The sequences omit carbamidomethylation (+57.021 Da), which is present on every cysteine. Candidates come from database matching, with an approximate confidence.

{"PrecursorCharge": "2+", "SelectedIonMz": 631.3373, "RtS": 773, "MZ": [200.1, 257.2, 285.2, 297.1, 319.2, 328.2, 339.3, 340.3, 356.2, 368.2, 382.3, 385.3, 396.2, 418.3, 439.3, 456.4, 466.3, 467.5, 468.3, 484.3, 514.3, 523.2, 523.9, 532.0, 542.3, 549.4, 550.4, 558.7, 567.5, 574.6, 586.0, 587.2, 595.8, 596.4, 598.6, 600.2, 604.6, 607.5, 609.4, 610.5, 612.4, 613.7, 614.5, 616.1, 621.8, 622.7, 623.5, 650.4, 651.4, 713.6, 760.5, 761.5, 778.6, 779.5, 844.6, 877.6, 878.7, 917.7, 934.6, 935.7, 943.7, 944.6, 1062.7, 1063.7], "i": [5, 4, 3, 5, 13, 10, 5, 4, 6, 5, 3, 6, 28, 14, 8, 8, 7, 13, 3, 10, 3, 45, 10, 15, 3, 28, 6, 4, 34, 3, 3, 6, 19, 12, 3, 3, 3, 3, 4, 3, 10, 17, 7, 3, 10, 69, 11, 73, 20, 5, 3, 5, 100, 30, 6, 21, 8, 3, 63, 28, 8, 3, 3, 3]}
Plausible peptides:
- AGAQGVKTMVSGR	confident
Mods: none
Monoisotopic mass: 1260.6609 Da
Intensity explained: 73%
Backbone bonds with an ion: 10 of 12
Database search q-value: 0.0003
Organism: Bacillus subtilis
Observed mass: 1260.660 Da
Peak annotations: b3 200.1 | y3 319.2 | b4 328.2 | b5-NH3 368.2 | b5 385.3 | y4 418.3 | y8 2+ 439.3 | a6 456.4 | b6-H2O 466.3 | b6 484.3 | y10 2+ 532.0 | y5 549.4 | y5 isotope 550.4 | y11 2+ 567.5 | y12 2+ 595.8 | b7 612.4 | precursor-H2O 2+ 622.7 | y6 650.4 | y6 isotope 651.4 | b8 713.6 | y7-H2O 760.5 | y7-NH3 761.5 | y7 778.6 | y7 isotope 779.5 | b9 844.6 | y8 877.6 | y8 isotope 878.7 | y9 934.6 | y9 isotope 935.7 | b10 943.7 | b10 isotope 944.6 | y10 1062.7

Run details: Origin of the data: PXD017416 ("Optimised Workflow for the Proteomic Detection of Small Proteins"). The sample derives from Bacillus subtilis subsp. subtilis str. 168. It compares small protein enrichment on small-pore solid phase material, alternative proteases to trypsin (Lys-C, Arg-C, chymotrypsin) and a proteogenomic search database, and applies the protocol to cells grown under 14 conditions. The proteins underwent trypsin digestion. Fragmentation | CID. Expect fragment mass errors of up to 0.5 m/z.